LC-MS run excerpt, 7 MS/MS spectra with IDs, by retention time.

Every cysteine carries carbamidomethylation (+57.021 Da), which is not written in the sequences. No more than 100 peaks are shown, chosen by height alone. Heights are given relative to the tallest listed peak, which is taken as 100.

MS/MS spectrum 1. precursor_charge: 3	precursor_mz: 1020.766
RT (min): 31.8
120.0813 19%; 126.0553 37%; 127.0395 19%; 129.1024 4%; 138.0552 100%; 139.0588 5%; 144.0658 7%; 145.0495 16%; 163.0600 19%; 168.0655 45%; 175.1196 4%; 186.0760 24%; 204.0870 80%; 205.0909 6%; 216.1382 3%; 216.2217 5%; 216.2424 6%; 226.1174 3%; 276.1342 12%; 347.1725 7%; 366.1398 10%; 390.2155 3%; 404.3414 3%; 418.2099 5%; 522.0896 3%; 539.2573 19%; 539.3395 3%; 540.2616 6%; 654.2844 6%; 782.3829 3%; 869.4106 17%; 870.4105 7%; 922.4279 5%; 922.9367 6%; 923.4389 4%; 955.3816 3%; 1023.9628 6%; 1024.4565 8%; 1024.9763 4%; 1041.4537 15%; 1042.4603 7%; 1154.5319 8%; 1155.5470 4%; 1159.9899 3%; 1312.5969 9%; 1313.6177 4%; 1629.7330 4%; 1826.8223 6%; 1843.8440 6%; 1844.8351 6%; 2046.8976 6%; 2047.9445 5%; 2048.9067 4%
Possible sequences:
#1 GAFAAN(HexNAc2Hex5)GTLGDSKDSNYR [good, 90%]
Elemental formula: C123H194N26O64; Calculated monoisotopic mass: 3059.2725 Da
Peak assignments:
138.0552,ox HexNAc fragment
204.0870,ox HexNAc
168.0655,ox HexNAc-2H2O
186.0760,ox HexNAc-H2O
120.0813,Imm-F
539.2573,y4
869.4106,y7
1041.4537,y9
276.1342,b3
366.1398,ox HexHexNAc
1312.5969,y12
1024.4565,Y1 2+ M+1
1154.5319,y10
144.0658,ox HexNAc fragment
1042.4603,y9 M+1
870.4105,y7 M+1
347.1725,b4
1844.8351,Y0 M+1
1023.9628,Y1 2+
1843.8440,Y0
2046.8976,Y1
654.2844,y5
540.2616,y4 M+1
205.0909,ox HexNAc M+1
922.9367,Y0 2+ M+1
139.0588,ox HexNAc fragment M+1
418.2099,b5
922.4279,Y0 2+
175.1196,y1
923.4389,Y0 2+ M+2
782.3829,y6
390.2155,a5

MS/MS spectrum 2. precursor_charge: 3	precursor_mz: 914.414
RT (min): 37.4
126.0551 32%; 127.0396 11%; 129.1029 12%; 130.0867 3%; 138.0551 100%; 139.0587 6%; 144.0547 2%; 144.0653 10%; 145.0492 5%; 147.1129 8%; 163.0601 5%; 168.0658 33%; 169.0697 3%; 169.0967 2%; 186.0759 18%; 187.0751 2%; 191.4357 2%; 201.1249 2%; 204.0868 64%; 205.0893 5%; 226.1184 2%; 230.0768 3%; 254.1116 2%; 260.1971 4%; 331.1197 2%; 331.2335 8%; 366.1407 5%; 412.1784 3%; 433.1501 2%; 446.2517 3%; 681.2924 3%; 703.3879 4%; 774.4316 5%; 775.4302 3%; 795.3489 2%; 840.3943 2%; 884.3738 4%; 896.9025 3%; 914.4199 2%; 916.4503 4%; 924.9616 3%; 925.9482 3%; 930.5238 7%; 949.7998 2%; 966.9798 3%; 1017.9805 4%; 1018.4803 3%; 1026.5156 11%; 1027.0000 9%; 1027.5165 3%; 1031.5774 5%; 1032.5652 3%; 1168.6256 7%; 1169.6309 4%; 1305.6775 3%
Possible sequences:
#1 DN(HexNAc2Hex3)VTNHHTGVAGSLDAIK [good, 90%]
Elemental formula: C111H181N27O53; Calculated monoisotopic mass: 2740.2298 Da
Peak assignments:
138.0551,ox HexNAc fragment
204.0868,ox HexNAc
168.0658,ox HexNAc-2H2O
186.0759,ox HexNAc-H2O
129.1029,y1-H2O
1026.5156,Y1 2+
144.0653,ox HexNAc fragment
331.2335,y3
147.1129,y1
1168.6256,y12
930.5238,y10
139.0587,ox HexNAc fragment M+1
366.1407,ox HexHexNAc
205.0893,ox HexNAc M+1
774.4316,y8
1031.5774,y11
1169.6309,y12 M+1
260.1971,y2
703.3879,y7
230.0768,b2
130.0867,y1-NH3
169.0697,ox HexNAc-2H2O M+1
924.9616,Y0 2+
681.2924,b6
1305.6775,y13
412.1784,b4-H2O
775.4302,y8 M+1
201.1249,internal-VT
914.4199,precursor 3+

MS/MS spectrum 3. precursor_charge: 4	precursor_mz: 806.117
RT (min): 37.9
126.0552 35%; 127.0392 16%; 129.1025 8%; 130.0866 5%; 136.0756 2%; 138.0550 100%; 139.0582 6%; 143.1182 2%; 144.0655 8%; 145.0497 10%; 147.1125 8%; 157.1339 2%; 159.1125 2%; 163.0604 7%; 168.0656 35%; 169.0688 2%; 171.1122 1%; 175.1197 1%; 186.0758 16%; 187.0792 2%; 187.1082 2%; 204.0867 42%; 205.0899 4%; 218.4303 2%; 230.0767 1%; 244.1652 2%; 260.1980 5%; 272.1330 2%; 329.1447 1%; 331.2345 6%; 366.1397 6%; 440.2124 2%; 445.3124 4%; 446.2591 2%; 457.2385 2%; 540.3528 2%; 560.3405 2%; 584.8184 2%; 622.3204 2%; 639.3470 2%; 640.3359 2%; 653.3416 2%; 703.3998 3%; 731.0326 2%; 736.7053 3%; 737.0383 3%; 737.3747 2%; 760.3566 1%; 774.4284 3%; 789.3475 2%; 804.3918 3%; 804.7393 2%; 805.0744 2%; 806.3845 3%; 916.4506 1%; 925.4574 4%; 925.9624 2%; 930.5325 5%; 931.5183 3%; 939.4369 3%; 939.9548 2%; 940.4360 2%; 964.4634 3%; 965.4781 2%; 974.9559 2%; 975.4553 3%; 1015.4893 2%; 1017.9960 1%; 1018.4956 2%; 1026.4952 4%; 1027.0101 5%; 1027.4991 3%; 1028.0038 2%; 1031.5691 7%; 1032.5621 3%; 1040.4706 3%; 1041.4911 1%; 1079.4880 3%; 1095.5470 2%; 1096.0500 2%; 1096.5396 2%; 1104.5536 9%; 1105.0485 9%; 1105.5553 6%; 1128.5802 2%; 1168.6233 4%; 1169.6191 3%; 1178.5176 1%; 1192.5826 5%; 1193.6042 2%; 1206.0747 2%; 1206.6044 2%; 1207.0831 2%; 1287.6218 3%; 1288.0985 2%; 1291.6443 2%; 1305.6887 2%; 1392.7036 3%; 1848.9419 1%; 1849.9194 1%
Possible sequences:
#1 RDN(HexNAc2Hex5)VTNHHTGVAGSLDAIK [good, 90%]
Elemental formula: C129H213N31O64; Calculated monoisotopic mass: 3220.4366 Da
Peak assignments:
138.0550,ox HexNAc fragment
204.0867,ox HexNAc
168.0656,ox HexNAc-2H2O
186.0758,ox HexNAc-H2O
1104.5536,Y1 2+
1105.0485,Y1 2+ M+1
129.1025,y1-H2O
147.1125,y1
144.0655,ox HexNAc fragment
1031.5691,y11
331.2345,y3
1105.5553,Y1 2+ M+2
139.0582,ox HexNAc fragment M+1
366.1397,ox HexHexNAc
130.0866,y1-NH3
260.1980,y2
930.5325,y10
1168.6233,y12
205.0899,ox HexNAc M+1
703.3998,y7
737.0383,Y1 3+ M+1
774.4284,y8
804.3918,Y2 3+
736.7053,Y1 3+
1169.6191,y12 M+1
653.3416,y13 2+
446.2591,y4
584.8184,y12 2+
1206.0747,Y2 2+
737.3747,Y1 3+ M+2
272.1330,b2
143.1182,internal-VA-CO
169.0688,ox HexNAc-2H2O M+1
1305.6887,y13
187.0792,ox HexNAc-H2O M+1
916.4506,y18-NH3 2+
1848.9419,y18
329.1447,internal-DNV
230.0767,internal-DN
171.1122,internal-VA

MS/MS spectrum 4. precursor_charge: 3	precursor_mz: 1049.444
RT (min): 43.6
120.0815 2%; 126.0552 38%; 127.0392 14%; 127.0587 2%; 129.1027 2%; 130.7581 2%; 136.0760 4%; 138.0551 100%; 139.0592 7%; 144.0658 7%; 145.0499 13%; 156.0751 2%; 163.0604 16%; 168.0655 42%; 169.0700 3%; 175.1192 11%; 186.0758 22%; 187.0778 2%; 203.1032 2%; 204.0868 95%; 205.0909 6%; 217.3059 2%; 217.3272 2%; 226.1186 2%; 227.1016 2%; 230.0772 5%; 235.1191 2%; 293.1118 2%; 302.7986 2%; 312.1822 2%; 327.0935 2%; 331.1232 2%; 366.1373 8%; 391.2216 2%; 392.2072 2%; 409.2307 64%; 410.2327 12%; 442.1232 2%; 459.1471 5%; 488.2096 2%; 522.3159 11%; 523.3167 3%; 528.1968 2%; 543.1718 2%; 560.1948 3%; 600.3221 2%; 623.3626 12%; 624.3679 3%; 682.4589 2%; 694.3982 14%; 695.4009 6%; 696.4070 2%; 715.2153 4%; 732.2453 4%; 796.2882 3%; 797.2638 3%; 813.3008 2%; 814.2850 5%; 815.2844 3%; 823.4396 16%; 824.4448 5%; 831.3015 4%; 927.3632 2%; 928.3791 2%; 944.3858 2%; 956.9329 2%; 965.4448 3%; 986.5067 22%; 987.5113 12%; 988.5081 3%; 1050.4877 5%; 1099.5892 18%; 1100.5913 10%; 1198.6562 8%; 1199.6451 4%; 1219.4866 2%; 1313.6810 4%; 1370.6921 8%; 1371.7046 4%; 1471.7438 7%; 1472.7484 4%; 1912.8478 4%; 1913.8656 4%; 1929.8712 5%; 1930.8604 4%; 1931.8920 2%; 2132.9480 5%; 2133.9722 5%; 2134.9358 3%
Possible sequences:
#1 NDN(HexNAc2Hex5)DTGDVLYEATLPHR [good, 90%]
Elemental formula: C127H200N26O66; Calculated monoisotopic mass: 3145.3093 Da
Peak assignments:
138.0551,ox HexNAc fragment
204.0868,ox HexNAc
409.2307,y3
168.0655,ox HexNAc-2H2O
986.5067,y8
186.0758,ox HexNAc-H2O
1099.5892,y9
823.4396,y7
694.3982,y6
623.3626,y5
410.2327,y3 M+1
987.5113,y8 M+1
522.3159,y4
175.1192,y1
1100.5913,y9 M+1
1370.6921,y12
366.1373,ox HexHexNAc
1198.6562,y10
139.0592,ox HexNAc fragment M+1
144.0658,ox HexNAc fragment
1471.7438,y13
205.0909,ox HexNAc M+1
695.4009,y6 M+1
824.4448,y7 M+1
1929.8712,Y0
2132.9480,Y1
814.2850,b8-NH3
459.1471,b4
230.0772,b2
1930.8604,Y0 M+1
136.0760,Imm-Y
1371.7046,y12 M+1
831.3015,b8
715.2153,b7-NH3
1313.6810,y11
1472.7484,y13 M+1
732.2453,b7
815.2844,b8-NH3 M+1
624.3679,y5 M+1
523.3167,y4 M+1
169.0700,ox HexNAc-2H2O M+1
988.5081,y8 M+2
965.4448,Y0 2+
560.1948,b5
927.3632,b9-NH3
528.1968,ox Hex2HexNAc
391.2216,y3-H2O
312.1822,y2
442.1232,b4-NH3
235.1191,internal-PH
392.2072,y3-NH3
944.3858,b9
327.0935,b3-NH3
696.4070,y6 M+2
293.1118,internal-YE
187.0778,ox HexNAc-H2O M+1
1219.4866,b11-NH3
543.1718,b5-NH3
331.1232,internal-NDT
813.3008,b8-H2O

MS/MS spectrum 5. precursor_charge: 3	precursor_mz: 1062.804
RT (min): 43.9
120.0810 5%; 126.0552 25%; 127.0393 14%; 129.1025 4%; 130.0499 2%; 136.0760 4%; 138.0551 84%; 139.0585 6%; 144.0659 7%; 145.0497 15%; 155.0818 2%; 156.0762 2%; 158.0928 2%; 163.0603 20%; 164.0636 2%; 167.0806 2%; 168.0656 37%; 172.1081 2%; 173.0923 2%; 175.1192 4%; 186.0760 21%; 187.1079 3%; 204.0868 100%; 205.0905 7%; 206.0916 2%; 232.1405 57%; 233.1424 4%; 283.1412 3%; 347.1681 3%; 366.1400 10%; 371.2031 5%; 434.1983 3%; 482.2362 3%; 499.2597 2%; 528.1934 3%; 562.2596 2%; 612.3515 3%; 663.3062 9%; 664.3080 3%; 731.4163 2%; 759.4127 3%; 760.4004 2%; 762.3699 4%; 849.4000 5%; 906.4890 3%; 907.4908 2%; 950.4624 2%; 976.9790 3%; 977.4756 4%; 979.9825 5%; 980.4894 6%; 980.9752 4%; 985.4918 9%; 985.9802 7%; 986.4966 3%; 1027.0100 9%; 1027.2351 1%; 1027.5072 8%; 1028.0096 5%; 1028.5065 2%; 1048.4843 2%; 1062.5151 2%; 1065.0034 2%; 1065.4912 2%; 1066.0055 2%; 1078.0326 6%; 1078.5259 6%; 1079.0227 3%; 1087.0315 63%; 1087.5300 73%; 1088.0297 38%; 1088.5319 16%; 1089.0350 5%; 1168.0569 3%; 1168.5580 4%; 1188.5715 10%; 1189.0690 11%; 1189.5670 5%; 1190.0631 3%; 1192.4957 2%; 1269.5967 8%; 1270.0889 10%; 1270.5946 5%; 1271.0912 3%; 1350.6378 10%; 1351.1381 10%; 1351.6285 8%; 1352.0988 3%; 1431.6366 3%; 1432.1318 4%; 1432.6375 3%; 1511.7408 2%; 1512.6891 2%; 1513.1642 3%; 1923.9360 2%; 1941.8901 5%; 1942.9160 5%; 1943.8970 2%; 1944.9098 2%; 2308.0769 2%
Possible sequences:
#1 VDRQIFFN(HexNAc2Hex5)TSVTQSDGR [good, 90%]
Elemental formula: C130H208N28O64; Calculated monoisotopic mass: 3185.3882 Da
Peak assignments:
204.0868,ox HexNAc
138.0551,ox HexNAc fragment
1087.5300,Y1 2+ M+1
1087.0315,Y1 2+
232.1405,y2
1088.0297,Y1 2+ M+2
168.0656,ox HexNAc-2H2O
186.0760,ox HexNAc-H2O
1088.5319,Y1 2+ M+3
1189.0690,Y2 2+ M+1
366.1400,ox HexHexNAc
1351.1381,Y4 2+ M+1
1270.0889,Y3 2+ M+1
1350.6378,Y4 2+
1188.5715,Y2 2+
663.3062,y6
985.4918,Y0 2+
1269.5967,Y3 2+
1351.6285,Y4 2+ M+2
144.0659,ox HexNAc fragment
205.0905,ox HexNAc M+1
139.0585,ox HexNAc fragment M+1
849.4000,y8
371.2031,b3
120.0810,Imm-F
1189.5670,Y2 2+ M+2
1270.5946,Y3 2+ M+2
1432.1318,Y5 2+ M+1
233.1424,y2 M+1
175.1192,y1
762.3699,y7
759.4127,b6
664.3080,y6 M+1
1432.6375,Y5 2+ M+2
1190.0631,Y2 2+ M+3
1271.0912,Y3 2+ M+3
434.1983,y4
612.3515,b5
347.1681,y3
482.2362,b4-NH3
1431.6366,Y5 2+
528.1934,ox Hex2HexNAc
906.4890,b7
187.1079,a2
950.4624,y9
158.0928,y1-NH3
499.2597,b4
562.2596,y5
907.4908,b7 M+1
206.0916,ox HexNAc M+2
731.4163,a6

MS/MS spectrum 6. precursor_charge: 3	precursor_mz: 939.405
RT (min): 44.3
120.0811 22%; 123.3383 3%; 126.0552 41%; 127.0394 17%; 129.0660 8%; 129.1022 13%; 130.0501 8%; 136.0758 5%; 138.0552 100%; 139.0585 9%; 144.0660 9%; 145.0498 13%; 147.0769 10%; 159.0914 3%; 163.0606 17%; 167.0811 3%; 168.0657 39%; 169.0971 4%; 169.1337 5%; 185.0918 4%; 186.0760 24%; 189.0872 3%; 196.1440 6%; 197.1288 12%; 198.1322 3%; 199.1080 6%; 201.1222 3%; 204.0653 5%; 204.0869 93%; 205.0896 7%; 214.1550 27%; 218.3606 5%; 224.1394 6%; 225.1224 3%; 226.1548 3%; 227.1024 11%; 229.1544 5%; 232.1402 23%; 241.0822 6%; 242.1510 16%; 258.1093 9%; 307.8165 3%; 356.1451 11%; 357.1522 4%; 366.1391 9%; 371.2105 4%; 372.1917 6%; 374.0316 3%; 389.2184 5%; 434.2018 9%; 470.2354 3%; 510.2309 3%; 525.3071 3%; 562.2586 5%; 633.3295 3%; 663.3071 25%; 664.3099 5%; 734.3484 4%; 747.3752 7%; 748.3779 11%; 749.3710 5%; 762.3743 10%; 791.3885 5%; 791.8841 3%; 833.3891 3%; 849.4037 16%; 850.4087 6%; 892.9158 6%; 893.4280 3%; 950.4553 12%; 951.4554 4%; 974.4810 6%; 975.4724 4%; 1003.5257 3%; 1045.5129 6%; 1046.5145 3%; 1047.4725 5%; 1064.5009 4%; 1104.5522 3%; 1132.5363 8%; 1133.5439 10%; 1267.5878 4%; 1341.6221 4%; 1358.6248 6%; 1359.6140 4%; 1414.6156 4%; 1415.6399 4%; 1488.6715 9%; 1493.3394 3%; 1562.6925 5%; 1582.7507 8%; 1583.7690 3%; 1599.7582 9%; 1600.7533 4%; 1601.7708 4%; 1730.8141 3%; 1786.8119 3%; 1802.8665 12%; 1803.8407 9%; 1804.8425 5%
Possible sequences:
#1 QIFFN(HexNAc2Hex5)TSVTQSDGR [good, 90%]
Elemental formula: C115H182N22O59; Calculated monoisotopic mass: 2815.1918 Da
Peak assignments:
138.0552,ox HexNAc fragment
204.0869,ox HexNAc
168.0657,ox HexNAc-2H2O
214.1550,a2
663.3071,y6
186.0760,ox HexNAc-H2O
232.1402,y2
120.0811,Imm-F
849.4037,y8
242.1510,b2
950.4553,y9
1802.8665,Y1
762.3743,y7
366.1391,ox HexHexNAc
1599.7582,Y0
139.0585,ox HexNAc fragment M+1
144.0660,ox HexNAc fragment
434.2018,y4
205.0896,ox HexNAc M+1
1358.6248,y12
372.1917,b3-NH3
850.4087,y8 M+1
224.1394,b2-H2O
562.2586,y5
664.3099,y6 M+1
1047.4725,y10-NH3
389.2184,b3
951.4554,y9 M+1
371.2105,b3-H2O
1064.5009,y10
1341.6221,y12-NH3
1600.7533,Y0 M+1
734.3484,b6-NH3
189.0872,internal-TS
225.1224,b2-NH3
201.1222,internal-VT

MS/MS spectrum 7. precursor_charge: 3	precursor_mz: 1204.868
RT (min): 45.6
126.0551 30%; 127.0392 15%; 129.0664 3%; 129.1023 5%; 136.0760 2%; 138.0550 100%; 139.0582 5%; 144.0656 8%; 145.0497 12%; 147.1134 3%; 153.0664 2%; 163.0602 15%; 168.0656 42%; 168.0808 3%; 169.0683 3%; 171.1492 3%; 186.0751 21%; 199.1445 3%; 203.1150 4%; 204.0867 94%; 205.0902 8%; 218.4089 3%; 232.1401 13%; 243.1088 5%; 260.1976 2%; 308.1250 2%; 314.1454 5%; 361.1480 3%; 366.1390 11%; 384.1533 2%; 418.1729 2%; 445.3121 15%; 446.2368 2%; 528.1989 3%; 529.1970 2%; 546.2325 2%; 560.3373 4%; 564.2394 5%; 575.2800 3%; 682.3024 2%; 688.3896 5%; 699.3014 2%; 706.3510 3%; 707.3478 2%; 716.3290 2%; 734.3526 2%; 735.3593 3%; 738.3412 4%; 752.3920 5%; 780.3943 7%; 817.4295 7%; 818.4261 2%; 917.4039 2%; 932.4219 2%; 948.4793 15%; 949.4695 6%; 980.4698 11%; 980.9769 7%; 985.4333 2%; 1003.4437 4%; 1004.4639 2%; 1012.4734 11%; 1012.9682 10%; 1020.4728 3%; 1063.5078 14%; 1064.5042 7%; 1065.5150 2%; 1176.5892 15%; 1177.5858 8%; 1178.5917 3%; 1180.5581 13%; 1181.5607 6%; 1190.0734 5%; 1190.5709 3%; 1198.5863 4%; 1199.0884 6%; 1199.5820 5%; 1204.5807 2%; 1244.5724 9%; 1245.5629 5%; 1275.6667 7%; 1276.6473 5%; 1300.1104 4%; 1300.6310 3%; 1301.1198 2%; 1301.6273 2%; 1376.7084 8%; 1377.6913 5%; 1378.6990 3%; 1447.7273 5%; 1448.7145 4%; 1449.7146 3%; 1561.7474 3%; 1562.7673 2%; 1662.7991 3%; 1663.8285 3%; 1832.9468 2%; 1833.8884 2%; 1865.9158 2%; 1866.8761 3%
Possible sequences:
#1 AGGQSYGLTN(HexNAc2Hex5)ATVIDMEQDGKIK [good, 90%]
Elemental formula: C147H242N30O72S; Calculated monoisotopic mass: 3611.5918 Da
Peak assignments:
138.0550,ox HexNAc fragment
204.0867,ox HexNAc
168.0656,ox HexNAc-2H2O
186.0751,ox HexNAc-H2O
1176.5892,y10
445.3121,y4
948.4793,y8
1063.5078,y9
366.1390,ox HexHexNAc
1376.7084,y12
205.0902,ox HexNAc M+1
144.0656,ox HexNAc fragment
1177.5858,y10 M+1
1064.5042,y9 M+1
1275.6667,y11
817.4295,y7
1199.0884,Y0 2+ M+1
129.1023,y1-H2O
1447.7273,y13
139.0582,ox HexNAc fragment M+1
314.1454,b4
243.1088,internal-GGQ
688.3896,y6
564.2394,b6
1199.5820,Y0 2+ M+2
1198.5863,Y0 2+
1003.4437,b11-NH3
560.3373,y5
1300.1104,Y1 2+
169.0683,ox HexNAc-2H2O M+1
1561.7474,b16-H2O
1020.4728,b11
147.1134,y1
528.1989,ox Hex2HexNAc
1178.5917,y10 M+2
129.0664,b2
706.3510,a8
546.2325,b6-H2O
260.1976,y2
818.4261,y7 M+1
716.3290,b8-H2O
707.3478,a8 M+1
1065.5150,y9 M+2
308.1250,internal-SYG
136.0760,Imm-Y
384.1533,b5-NH3
932.4219,b10-NH3
1832.9468,y17
734.3526,b8

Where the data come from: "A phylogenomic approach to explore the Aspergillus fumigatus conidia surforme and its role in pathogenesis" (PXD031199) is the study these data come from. Conditions of this sample: material: conidial surface peptides (trypsin shaving); medium: potato dextrose agar. Proteins were digested with trypsin. Spectra were acquired on Q Exactive HF.